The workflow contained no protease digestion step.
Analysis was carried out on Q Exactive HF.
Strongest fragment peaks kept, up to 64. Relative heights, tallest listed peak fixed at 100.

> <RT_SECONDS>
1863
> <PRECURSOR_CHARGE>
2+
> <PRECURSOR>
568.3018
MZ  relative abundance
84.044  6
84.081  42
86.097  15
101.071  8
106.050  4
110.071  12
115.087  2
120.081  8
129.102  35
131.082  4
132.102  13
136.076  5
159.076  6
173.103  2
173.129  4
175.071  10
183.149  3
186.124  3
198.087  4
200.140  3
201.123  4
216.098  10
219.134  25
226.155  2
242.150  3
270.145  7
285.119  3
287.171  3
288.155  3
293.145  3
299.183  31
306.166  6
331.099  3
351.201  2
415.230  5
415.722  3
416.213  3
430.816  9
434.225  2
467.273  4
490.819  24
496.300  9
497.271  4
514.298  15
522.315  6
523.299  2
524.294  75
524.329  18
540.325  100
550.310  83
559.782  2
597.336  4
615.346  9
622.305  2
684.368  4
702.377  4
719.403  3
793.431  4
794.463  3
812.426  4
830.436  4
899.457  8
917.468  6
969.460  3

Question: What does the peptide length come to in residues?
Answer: Length: 11 residues.

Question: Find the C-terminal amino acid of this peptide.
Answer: L/I, leucine or isoleucine.

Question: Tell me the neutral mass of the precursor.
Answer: Neutral mass: 1134.589 Da; formula: (m/z − 1.00728) × 2.

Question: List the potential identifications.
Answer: SAKQVTSQSSL
Confidence in the match: 0.99

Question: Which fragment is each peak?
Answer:
132.102 y1
219.134 y2
306.166 y3
434.225 y4
622.305 y6
159.076 b2
287.171 b3
415.230 b4
514.298 b5
615.346 b6
702.377 b7
830.436 b8
415.722 b8^2
917.468 b9
201.123 y2-H2O
288.155 y3-H2O
416.213 y4-H2O
270.145 b3-NH3
497.271 b5-NH3
597.336 b6-H2O
684.368 b7-H2O
812.426 b8-H2O
899.457 b9-H2O
131.082 a2
559.782 parent-NH3^2
84.044 immonium Q-NH3
84.081 immonium K-NH3
86.097 immonium L/I
101.071 immonium Q

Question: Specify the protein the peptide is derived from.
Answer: Nucleotide sugar transporter SLC35B4 (SLC35B4, Q969S0, Homo sapiens), residues 138 to 148.

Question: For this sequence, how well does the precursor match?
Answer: m/z calculated: 568.3013. Resulting error: +0.9 ppm.